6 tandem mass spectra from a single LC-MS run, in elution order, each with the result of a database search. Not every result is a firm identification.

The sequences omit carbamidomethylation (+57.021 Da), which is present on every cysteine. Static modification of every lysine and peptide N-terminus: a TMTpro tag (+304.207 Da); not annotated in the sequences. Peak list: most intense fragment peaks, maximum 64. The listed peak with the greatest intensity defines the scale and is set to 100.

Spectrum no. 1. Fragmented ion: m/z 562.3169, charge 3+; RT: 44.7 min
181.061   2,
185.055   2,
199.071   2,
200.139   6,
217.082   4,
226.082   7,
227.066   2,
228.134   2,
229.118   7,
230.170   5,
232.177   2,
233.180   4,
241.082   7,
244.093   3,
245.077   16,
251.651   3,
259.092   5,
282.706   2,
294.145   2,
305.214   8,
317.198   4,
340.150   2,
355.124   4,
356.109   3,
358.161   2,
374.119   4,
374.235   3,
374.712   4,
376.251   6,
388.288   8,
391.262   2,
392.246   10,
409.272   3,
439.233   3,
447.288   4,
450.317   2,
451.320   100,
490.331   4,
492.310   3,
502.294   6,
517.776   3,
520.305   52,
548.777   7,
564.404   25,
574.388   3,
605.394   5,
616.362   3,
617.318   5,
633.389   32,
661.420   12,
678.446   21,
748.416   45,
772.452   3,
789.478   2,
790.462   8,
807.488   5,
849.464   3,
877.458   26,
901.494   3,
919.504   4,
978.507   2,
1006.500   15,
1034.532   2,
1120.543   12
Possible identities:
1) SQLDEENLK isolated at M+1 [99%]
Elemental formula: C60[13C]14H124N14[15N]4O25 | Source protein: Serine/threonine-protein kinase SIK3 (Sik3, Q6P4S6)
Peak annotations:
181.061   2 n/a,
185.055   2 n/a,
199.071   2 n/a,
200.139   6 int. NL-CO,
217.082   4 int. DE-CO,
226.082   7 int. EN-H2O,
227.066   2 int. DE-H2O,
228.134   2 int. NL,
229.118   7 int. LD,
230.170   5 n/a,
232.177   2 n/a,
233.180   4 n/a,
241.082   7 int. EE-H2O,
244.093   3 int. EN,
245.077   16 int. DE,
251.651   3 n/a,
259.092   5 int. EE,
282.706   2 y2^2,
294.145   2 n/a,
305.214   8 intact tag,
317.198   4 n/a,
340.150   2 int. LDE-H2O,
355.124   4 n/a,
356.109   3 int. DEE-H2O,
358.161   2 int. LDE,
374.119   4 int. DEE,
374.235   3 n/a,
374.712   4 n/a,
376.251   6 n/a,
388.288   8 n/a,
391.262   2 n/a,
392.246   10 b1,
409.272   3 n/a,
439.233   3 n/a,
447.288   4 n/a,
450.317   2 n/a,
451.320   100 y1,
490.331   4 n/a,
492.310   3 a2,
502.294   6 b2-H2O,
517.776   3 n/a,
520.305   52 b2,
548.777   7 n/a,
564.404   25 y2,
574.388   3 n/a,
605.394   5 a3,
616.362   3 b3-NH3,
617.318   5 n/a,
633.389   32 b3,
661.420   12 y3-NH3,
678.446   21 y3,
748.416   45 b4,
772.452   3 n/a,
789.478   2 y4-H2O,
790.462   8 y4-NH3,
807.488   5 y4,
849.464   3 a5,
877.458   26 b5,
901.494   3 n/a,
919.504   4 y5-NH3,
978.507   2 a6,
1006.500   15 b6,
1034.532   2 y6-NH3,
1120.543   12 b7

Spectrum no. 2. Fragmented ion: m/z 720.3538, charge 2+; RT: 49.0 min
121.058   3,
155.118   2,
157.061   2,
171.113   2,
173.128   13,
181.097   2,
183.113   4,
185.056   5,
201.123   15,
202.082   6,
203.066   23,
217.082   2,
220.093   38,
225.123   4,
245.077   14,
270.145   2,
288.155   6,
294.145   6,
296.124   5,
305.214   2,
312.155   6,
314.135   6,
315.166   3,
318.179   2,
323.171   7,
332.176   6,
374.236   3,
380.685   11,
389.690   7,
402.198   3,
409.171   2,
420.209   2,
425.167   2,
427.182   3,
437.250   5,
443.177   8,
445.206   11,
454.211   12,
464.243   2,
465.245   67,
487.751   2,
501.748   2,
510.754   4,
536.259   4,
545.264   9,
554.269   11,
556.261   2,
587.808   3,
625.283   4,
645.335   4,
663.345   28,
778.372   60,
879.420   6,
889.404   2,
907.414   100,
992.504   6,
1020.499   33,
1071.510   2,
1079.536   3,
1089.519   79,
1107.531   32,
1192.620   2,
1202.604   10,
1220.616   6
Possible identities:
1) CPTDELSLSN [99%]
Elemental formula: C53[13C]7H99N13[15N]2O23S | Source protein: Vesicle-fusing ATPase (Nsf, P46460)
Peak annotations:
121.058   3 n/a,
155.118   2 n/a,
157.061   2 n/a,
171.113   2 n/a,
173.128   13 int. LS-CO,
181.097   2 n/a,
183.113   4 int. LS-H2O,
185.056   5 n/a,
201.123   15 int. LS,
202.082   6 y2-H2O,
203.066   23 y2-NH3,
217.082   2 int. TD,
220.093   38 y2,
225.123   4 n/a,
245.077   14 int. DE,
270.145   2 int. SLS-H2O,
288.155   6 int. SLS,
294.145   6 n/a,
296.124   5 int. PTD-H2O,
305.214   2 intact tag,
312.155   6 n/a,
314.135   6 int. PTD,
315.166   3 y3-H2O,
318.179   2 n/a,
323.171   7 n/a,
332.176   6 n/a,
374.236   3 n/a,
380.685   11 n/a,
389.690   7 n/a,
402.198   3 y4-H2O,
409.171   2 n/a,
420.209   2 y4,
425.167   2 n/a,
427.182   3 n/a,
437.250   5 a1,
443.177   8 int. PTDE,
445.206   11 n/a,
454.211   12 n/a,
464.243   2 n/a,
465.245   67 b1,
487.751   2 n/a,
501.748   2 n/a,
510.754   4 n/a,
536.259   4 n/a,
545.264   9 n/a,
554.269   11 n/a,
556.261   2 int. PTDEL,
587.808   3 n/a,
625.283   4 n/a,
645.335   4 b3-H2O,
663.345   28 b3,
778.372   60 b4,
879.420   6 a5,
889.404   2 b5-H2O,
907.414   100 b5,
992.504   6 a6,
1020.499   33 b6,
1071.510   2 n/a,
1079.536   3 a7,
1089.519   79 b7-H2O,
1107.531   32 b7,
1192.620   2 a8,
1202.604   10 b8-H2O,
1220.616   6 b8

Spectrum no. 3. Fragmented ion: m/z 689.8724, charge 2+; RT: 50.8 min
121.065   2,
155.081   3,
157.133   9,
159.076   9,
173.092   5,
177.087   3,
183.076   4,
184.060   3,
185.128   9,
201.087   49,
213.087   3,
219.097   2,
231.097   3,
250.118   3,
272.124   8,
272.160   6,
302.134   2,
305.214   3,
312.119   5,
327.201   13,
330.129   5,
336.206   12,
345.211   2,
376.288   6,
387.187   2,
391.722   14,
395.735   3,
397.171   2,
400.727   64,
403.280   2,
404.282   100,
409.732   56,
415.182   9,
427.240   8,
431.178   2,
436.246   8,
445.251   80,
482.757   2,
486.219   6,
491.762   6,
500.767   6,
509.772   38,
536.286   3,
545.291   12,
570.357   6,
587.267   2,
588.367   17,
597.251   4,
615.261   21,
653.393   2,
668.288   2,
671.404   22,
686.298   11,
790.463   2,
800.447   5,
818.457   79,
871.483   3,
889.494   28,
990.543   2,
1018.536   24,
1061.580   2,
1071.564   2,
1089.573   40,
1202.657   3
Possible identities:
1) VPSTEAEALAS [99%]
Elemental formula: C53[13C]7H100N12[15N]2O22 | Source protein: Rab GDP dissociation inhibitor beta (Gdi2, Q61598)
Peak annotations:
121.065   2 n/a,
155.081   3 n/a,
157.133   9 int. AL-CO,
159.076   9 y2-H2O,
173.092   5 int. EA-CO,
177.087   3 y2,
183.076   4 int. EA-H2O,
184.060   3 n/a,
185.128   9 int. AL,
201.087   49 int. EA,
213.087   3 int. TE-H2O,
219.097   2 n/a,
231.097   3 int. TE,
250.118   3 n/a,
272.124   8 int. AEA,
272.160   6 y3-H2O,
302.134   2 int. TEA,
305.214   3 intact tag,
312.119   5 int. EAE-H2O,
327.201   13 n/a,
330.129   5 int. EAE,
336.206   12 n/a,
345.211   2 n/a,
376.288   6 a1,
387.187   2 n/a,
391.722   14 n/a,
395.735   3 n/a,
397.171   2 n/a,
400.727   64 n/a,
403.280   2 n/a,
404.282   100 b1,
409.732   56 n/a,
415.182   9 int. PSTE,
427.240   8 n/a,
431.178   2 int. TEAE,
436.246   8 n/a,
445.251   80 n/a,
482.757   2 n/a,
486.219   6 int. PSTEA,
491.762   6 n/a,
500.767   6 n/a,
509.772   38 n/a,
536.286   3 n/a,
545.291   12 n/a,
570.357   6 b3-H2O,
587.267   2 n/a,
588.367   17 b3,
597.251   4 n/a,
615.261   21 int. PSTEAE,
653.393   2 n/a,
668.288   2 n/a,
671.404   22 b4-H2O,
686.298   11 n/a,
790.463   2 a5,
800.447   5 b5-H2O,
818.457   79 b5,
871.483   3 b6-H2O,
889.494   28 b6,
990.543   2 a7,
1018.536   24 b7,
1061.580   2 a8,
1071.564   2 b8-H2O,
1089.573   40 b8,
1202.657   3 b9

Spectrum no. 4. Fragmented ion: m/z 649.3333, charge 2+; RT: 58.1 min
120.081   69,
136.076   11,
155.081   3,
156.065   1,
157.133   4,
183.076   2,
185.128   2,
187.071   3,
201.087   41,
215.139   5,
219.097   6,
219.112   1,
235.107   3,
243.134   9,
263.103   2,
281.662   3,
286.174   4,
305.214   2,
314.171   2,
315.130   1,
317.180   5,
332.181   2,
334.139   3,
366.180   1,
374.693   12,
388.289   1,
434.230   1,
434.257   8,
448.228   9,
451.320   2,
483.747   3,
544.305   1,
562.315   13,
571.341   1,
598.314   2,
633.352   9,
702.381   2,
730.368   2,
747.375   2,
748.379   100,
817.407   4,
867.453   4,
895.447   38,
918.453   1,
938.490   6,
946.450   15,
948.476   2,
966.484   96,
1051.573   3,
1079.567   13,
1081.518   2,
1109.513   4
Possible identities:
1) EQADFAIEA [50%]
2) EQADFALEA [50%]
Peak annotations for the first candidate:
120.081   69 immonium F,
136.076   11 n/a,
155.081   3 n/a,
156.065   1 n/a,
157.133   4 int. AI-CO,
183.076   2 n/a,
185.128   2 int. AI,
187.071   3 int. AD,
201.087   41 y2-H2O,
215.139   5 int. IE-CO,
219.097   6 y2,
219.112   1 int. FA,
235.107   3 int. DF-CO,
243.134   9 int. IE,
263.103   2 int. DF,
281.662   3 n/a,
286.174   4 n/a,
305.214   2 intact tag,
314.171   2 y3-H2O,
315.130   1 int. QAD,
317.180   5 n/a,
332.181   2 y3,
334.139   3 int. ADF,
366.180   1 n/a,
374.693   12 n/a,
388.289   1 n/a,
434.230   1 n/a,
434.257   8 b1,
448.228   9 n/a,
451.320   2 n/a,
483.747   3 n/a,
544.305   1 b2-H2O,
562.315   13 b2,
571.341   1 n/a,
598.314   2 n/a,
633.352   9 b3,
702.381   2 n/a,
730.368   2 b4-H2O,
747.375   2 n/a,
748.379   100 b4,
817.407   4 n/a,
867.453   4 a5,
895.447   38 b5,
918.453   1 n/a,
938.490   6 a6,
946.450   15 n/a,
948.476   2 b6-H2O,
966.484   96 b6,
1051.573   3 a7,
1079.567   13 b7,
1081.518   2 n/a,
1109.513   4 n/a

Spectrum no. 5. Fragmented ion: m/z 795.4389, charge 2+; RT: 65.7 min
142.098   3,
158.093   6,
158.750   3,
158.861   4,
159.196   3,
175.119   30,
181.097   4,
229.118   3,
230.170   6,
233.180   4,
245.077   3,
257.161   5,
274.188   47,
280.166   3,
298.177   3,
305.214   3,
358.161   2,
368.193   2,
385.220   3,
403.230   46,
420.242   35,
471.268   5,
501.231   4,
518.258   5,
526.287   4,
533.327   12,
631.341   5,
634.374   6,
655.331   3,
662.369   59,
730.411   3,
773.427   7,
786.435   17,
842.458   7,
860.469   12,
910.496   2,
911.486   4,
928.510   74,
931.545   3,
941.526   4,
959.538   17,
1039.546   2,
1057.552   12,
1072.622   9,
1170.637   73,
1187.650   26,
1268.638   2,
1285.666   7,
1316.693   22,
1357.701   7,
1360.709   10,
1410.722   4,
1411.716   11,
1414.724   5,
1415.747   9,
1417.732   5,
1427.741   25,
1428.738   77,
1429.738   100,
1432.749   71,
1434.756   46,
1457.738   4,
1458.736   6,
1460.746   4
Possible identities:
1) DLEPTVIDEVR [99%]
Elemental formula: C63[13C]7H117N15[15N]2O24
Peak annotations:
142.098   3 n/a,
158.093   6 y1-NH3,
158.750   3 n/a,
158.861   4 n/a,
159.196   3 n/a,
175.119   30 y1,
181.097   4 n/a,
229.118   3 int. ID,
230.170   6 n/a,
233.180   4 n/a,
245.077   3 int. DE,
257.161   5 y2-NH3,
274.188   47 y2,
280.166   3 int. PTV-H2O,
298.177   3 int. PTV,
305.214   3 intact tag,
358.161   2 int. IDE,
368.193   2 n/a,
385.220   3 y3-H2O,
403.230   46 y3,
420.242   35 b1,
471.268   5 n/a,
501.231   4 y4-NH3,
518.258   5 y4,
526.287   4 int. PTVID,
533.327   12 b2,
631.341   5 y5,
634.374   6 a3,
655.331   3 int. PTVIDE,
662.369   59 b3,
730.411   3 y6,
773.427   7 n/a,
786.435   17 parent-H2O^2,
842.458   7 b5-H2O,
860.469   12 b5,
910.496   2 y8-H2O,
911.486   4 y8-NH3,
928.510   74 y8,
931.545   3 a6,
941.526   4 b6-H2O,
959.538   17 b6,
1039.546   2 y9-H2O,
1057.552   12 y9,
1072.622   9 b7,
1170.637   73 y10,
1187.650   26 b8,
1268.638   2 n/a,
1285.666   7 n/a,
1316.693   22 b9,
1357.701   7 n/a,
1360.709   10 n/a,
1410.722   4 n/a,
1411.716   11 n/a,
1414.724   5 n/a,
1415.747   9 n/a,
1417.732   5 n/a,
1427.741   25 n/a,
1428.738   77 n/a,
1429.738   100 n/a,
1432.749   71 n/a,
1434.756   46 n/a,
1457.738   4 n/a,
1458.736   6 n/a,
1460.746   4 n/a

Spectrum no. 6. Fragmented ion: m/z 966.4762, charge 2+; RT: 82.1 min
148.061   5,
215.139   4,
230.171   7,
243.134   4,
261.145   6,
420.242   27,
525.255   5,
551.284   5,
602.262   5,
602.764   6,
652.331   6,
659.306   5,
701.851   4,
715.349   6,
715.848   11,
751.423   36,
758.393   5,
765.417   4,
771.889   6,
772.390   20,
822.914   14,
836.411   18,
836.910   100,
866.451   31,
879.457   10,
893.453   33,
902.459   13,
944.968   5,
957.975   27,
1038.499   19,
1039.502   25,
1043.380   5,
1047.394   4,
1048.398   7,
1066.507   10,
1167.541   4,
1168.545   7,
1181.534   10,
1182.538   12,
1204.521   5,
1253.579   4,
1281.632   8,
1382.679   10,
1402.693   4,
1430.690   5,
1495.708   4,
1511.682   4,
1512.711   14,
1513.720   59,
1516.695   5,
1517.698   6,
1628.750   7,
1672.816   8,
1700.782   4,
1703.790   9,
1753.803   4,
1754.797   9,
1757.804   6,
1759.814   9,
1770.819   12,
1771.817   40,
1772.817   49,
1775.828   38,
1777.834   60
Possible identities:
1) DMTLEGDDLILEIE plus a sodium ion in place of a proton (+21.982 Da), site not determined [90%]
Peak annotations:
148.061   5 y1,
215.139   4 n/a,
230.171   7 n/a,
243.134   4 y2-H2O,
261.145   6 y2,
420.242   27 b1,
525.255   5 y4,
551.284   5 b2,
602.262   5 n/a,
602.764   6 n/a,
652.331   6 b3,
659.306   5 n/a,
701.851   4 n/a,
715.349   6 n/a,
715.848   11 n/a,
751.423   36 y6,
758.393   5 n/a,
765.417   4 b4,
771.889   6 n/a,
772.390   20 n/a,
822.914   14 n/a,
836.411   18 n/a,
836.910   100 n/a,
866.451   31 y7,
879.457   10 n/a,
893.453   33 n/a,
902.459   13 n/a,
944.968   5 n/a,
957.975   27 n/a,
1038.499   19 y9,
1039.502   25 n/a,
1043.380   5 n/a,
1047.394   4 n/a,
1048.398   7 n/a,
1066.507   10 b7,
1167.541   4 y10,
1168.545   7 n/a,
1181.534   10 b8,
1182.538   12 b8+i,
1204.521   5 n/a,
1253.579   4 n/a,
1281.632   8 n/a,
1382.679   10 n/a,
1402.693   4 n/a,
1430.690   5 n/a,
1495.708   4 n/a,
1511.682   4 n/a,
1512.711   14 y13,
1513.720   59 n/a,
1516.695   5 n/a,
1517.698   6 n/a,
1628.750   7 n/a,
1672.816   8 n/a,
1700.782   4 n/a,
1703.790   9 n/a,
1753.803   4 n/a,
1754.797   9 n/a,
1757.804   6 n/a,
1759.814   9 n/a,
1770.819   12 n/a,
1771.817   40 n/a,
1772.817   49 n/a,
1775.828   38 n/a,
1777.834   60 n/a

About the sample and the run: The sample comes from Mus musculus. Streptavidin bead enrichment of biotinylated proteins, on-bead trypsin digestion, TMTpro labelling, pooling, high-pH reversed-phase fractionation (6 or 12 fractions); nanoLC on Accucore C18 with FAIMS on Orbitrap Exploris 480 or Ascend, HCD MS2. Sample conditions: extract: streptavidin-enriched biotinylated proteins; fraction: fraction 1. Digestion of the proteins employed trypsin. MS/MS fragmentation: HCD.